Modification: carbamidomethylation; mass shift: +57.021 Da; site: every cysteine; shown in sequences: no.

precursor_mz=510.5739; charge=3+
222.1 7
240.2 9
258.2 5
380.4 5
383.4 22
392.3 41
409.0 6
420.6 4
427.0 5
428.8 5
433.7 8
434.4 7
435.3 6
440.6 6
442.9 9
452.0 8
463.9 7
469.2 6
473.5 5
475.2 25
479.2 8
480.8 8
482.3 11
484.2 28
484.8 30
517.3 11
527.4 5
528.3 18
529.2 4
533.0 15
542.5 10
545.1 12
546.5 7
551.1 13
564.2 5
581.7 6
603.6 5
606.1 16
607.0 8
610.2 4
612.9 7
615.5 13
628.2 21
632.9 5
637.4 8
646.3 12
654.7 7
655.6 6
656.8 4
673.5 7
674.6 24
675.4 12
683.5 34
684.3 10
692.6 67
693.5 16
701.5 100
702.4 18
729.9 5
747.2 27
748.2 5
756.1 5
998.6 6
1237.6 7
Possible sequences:
1. KGDEDSDHELKEK | almost certain
Chemical formula: C62H100N18O27
Monoisotopic mass: 1528.7005 Da
Mass error: -0.4 ppm
Explained intensity: 52%
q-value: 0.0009
Protein match: Histone deacetylase HOS3 (HOS3, Q02959)
Position in protein: 624-636
Observed mass: 1528.700 Da
Stretches of unproven order: G2-D3, S6-D7, L10-E12
Peak identities:
222.1 7 ?
240.2 9 ?
258.2 5 y2-H2O
380.4 5 ?
383.4 22 y6-H2O²⁺
392.3 41 y6²⁺
409.0 6 ?
420.6 4 ?
427.0 5 ?
428.8 5 ?
433.7 8 ?
434.4 7 ?
435.3 6 ?
440.6 6 ?
442.9 9 b8²⁺
452.0 8 ?
463.9 7 ?
469.2 6 ?
473.5 5 ?
475.2 25 ?
479.2 8 ?
480.8 8 ?
482.3 11 ?
484.2 28 y8-H2O²⁺
484.8 30 ?
517.3 11 y4
527.4 5 ?
528.3 18 b5-NH3
529.2 4 b5-NH3 iso1
533.0 15 ?
542.5 10 ?
545.1 12 b5
546.5 7 ?
551.1 13 y9²⁺
564.2 5 ?
581.7 6 ?
603.6 5 ?
606.1 16 ?
607.0 8 ?
610.2 4 ?
612.9 7 ?
615.5 13 y10²⁺
628.2 21 b11²⁺ or y5-H2O
632.9 5 ?
637.4 8 ?
646.3 12 y5
654.7 7 ?
655.6 6 ?
656.8 4 ?
673.5 7 ?
674.6 24 ?
675.4 12 ?
683.5 34 b12-H2O²⁺
684.3 10 ?
692.6 67 b12²⁺
693.5 16 ?
701.5 100 y12²⁺
702.4 18 ?
729.9 5 ?
747.2 27 b7
748.2 5 b7 iso1
756.1 5 ?
998.6 6 ?
1237.6 7 ?

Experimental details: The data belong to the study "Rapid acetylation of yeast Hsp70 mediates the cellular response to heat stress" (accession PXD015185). Species of origin: Saccharomyces cerevisiae. The protease here was trypsin. MS2 resolution: low (0.5 m/z tolerance).